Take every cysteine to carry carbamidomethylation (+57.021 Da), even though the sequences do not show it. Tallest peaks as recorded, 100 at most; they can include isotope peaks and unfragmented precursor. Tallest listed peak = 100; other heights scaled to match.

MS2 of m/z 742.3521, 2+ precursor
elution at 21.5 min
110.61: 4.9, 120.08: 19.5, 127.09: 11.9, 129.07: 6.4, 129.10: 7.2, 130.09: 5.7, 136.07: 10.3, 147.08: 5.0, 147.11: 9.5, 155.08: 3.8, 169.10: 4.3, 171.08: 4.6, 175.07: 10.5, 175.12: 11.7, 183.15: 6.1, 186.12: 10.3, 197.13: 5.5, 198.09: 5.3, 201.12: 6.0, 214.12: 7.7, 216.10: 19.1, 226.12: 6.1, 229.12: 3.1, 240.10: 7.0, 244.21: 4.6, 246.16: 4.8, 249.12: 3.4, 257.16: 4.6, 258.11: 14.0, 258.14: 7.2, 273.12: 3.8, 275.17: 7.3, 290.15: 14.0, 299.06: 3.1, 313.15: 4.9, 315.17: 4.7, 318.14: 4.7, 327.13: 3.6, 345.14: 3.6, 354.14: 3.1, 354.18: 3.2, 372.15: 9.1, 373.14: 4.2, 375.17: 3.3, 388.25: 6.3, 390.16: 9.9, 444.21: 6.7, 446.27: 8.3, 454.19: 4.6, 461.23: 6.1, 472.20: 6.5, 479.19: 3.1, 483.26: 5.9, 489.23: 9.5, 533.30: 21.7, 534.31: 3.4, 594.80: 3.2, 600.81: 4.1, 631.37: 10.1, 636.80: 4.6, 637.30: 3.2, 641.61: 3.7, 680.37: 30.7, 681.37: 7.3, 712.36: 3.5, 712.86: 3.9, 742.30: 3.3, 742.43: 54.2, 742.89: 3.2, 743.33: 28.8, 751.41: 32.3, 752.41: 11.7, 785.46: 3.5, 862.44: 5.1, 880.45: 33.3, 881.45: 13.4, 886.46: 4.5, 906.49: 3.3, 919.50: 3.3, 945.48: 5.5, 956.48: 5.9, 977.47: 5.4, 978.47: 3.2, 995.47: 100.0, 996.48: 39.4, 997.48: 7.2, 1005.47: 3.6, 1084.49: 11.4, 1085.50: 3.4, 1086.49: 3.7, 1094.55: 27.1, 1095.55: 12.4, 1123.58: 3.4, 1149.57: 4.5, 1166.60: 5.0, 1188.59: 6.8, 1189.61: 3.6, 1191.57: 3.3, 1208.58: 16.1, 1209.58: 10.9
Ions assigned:
- F immonium, 120.08
- a2, 147.08
- b2, 175.07
- y1, 175.12
- internal NV-CO, 186.12
- internal TN-H2O, 198.09
- internal SL, 201.12
- internal NV, 214.12
- internal TN, 216.10
- y2, 246.16
- b3-H2O, 258.11
- internal TNV, 315.17
- b4-H2O, 372.15
- b4, 390.16
- y4, 446.27
- a5, 461.23
- b5-NH3, 472.20
- b5, 489.23
- y5, 533.30
- y5 iso1, 534.31
- y6, 680.37
- y6 iso1, 681.37
- y7, 751.41
- y7 iso1, 752.41
- y8-H2O, 862.44
- y8, 880.45
- y8 iso1, 881.45
- y9-H2O, 977.47
- y9-H2O iso1, 978.47
- y9, 995.47
- y9 iso1, 996.48
- y9 iso2, 997.48
- y10, 1094.55
- y10 iso1, 1095.55
- y11-NH3, 1191.57
- y11, 1208.58
- y11 iso1, 1209.58
Top hit: SSTNVDEAFSSLAR (prob. 99%)
Mods: none
Calculated monoisotopic mass: 1482.6951 Da
Precursor error: -3.6 ppm
Backbone bonds with an ion: 11 of 13
Protein: Ras-related protein Rab-13 (RAB13, F1PTE3)
Organism: Canis lupus
Precursor neutral mass: 1482.690 Da

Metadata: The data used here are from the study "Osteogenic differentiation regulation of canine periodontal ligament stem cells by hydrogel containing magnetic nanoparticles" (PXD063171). Sample origin: Canis lupus lupus. Sample details: material: periodontal ligament stem cells. Enzyme: trypsin. Instrument = Q Exactive.